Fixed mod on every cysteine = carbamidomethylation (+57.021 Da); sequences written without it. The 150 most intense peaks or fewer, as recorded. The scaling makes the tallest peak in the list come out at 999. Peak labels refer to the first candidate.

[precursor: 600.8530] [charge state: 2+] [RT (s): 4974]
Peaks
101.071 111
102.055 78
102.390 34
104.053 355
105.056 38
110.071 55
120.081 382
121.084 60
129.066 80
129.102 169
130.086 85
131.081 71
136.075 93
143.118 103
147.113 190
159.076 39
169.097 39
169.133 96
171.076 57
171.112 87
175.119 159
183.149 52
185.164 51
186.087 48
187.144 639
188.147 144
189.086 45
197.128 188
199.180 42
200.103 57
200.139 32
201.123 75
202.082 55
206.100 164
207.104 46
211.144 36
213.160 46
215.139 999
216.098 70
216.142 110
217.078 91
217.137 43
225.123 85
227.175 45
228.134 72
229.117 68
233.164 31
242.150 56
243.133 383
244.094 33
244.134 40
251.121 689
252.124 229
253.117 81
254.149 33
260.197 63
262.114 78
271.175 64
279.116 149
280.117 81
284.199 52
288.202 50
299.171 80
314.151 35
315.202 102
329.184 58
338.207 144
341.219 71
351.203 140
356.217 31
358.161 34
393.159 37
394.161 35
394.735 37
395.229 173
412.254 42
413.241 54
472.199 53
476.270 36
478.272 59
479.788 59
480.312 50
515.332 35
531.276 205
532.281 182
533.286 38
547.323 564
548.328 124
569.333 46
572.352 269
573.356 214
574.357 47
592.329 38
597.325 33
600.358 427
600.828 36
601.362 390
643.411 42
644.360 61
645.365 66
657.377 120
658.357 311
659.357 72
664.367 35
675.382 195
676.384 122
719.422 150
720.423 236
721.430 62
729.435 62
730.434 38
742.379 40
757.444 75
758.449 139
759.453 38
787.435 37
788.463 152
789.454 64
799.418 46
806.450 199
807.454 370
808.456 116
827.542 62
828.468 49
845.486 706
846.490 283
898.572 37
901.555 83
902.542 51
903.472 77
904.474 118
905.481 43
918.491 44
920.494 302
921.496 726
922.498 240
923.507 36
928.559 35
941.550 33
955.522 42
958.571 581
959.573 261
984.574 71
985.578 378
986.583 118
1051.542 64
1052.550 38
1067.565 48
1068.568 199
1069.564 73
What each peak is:
y1	147.113
y3	351.203
y5	547.323
y6	675.382
y7	788.463
y7²⁺	394.735
y8	845.486
y9	958.571
y9²⁺	479.788
b2	243.133
b3	356.217
b4	413.241
y1-H2O	129.102
y1-NH3	130.086
y6-NH3	658.357
y8-NH3	828.468
y9-NH3	941.550
b2-H2O	225.123
b3-H2O	338.207
b4-H2O	395.229
a1	102.055
a2	215.139
internal-PVG	254.149
internal-ILG	284.199
internal-GIQ	299.171
internal-LGIQ	412.254
immonium Q	101.071
immonium F	120.081
immonium F 13C	121.084
a2 13C	216.142
b2 13C	244.134
y5 13C	548.328
y6-NH3 13C	659.357
y6 13C	676.384
y8 13C	846.490
y9 13C	959.573
Interpretation: EILGIQPVGFK
How sure: confident, 99%
Modified residues: none; Molecular formula: C57H93N13O15; Theoretical neutral mass: 1199.6914 Da; Matched intensity: 36%; Neutral mass: 1199.691 Da; Residues the ladder does not order: E1-I2, P7-V8, G9-F10
Probably mixed in: MFNSFGNILR, 2+, precursor 599.80. Ions: y1 175.119, b2 279.116, y2 288.202, b3 393.159, y4 515.332, y5 572.352, y6 719.422, y7 806.450, y8 920.494, y9 1067.565

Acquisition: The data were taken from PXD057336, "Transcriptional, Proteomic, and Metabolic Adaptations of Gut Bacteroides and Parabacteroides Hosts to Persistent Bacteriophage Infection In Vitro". The digesting enzyme was trypsin. Spectra were acquired by HCD fragmentation; the instrument was Orbitrap Exploris 480.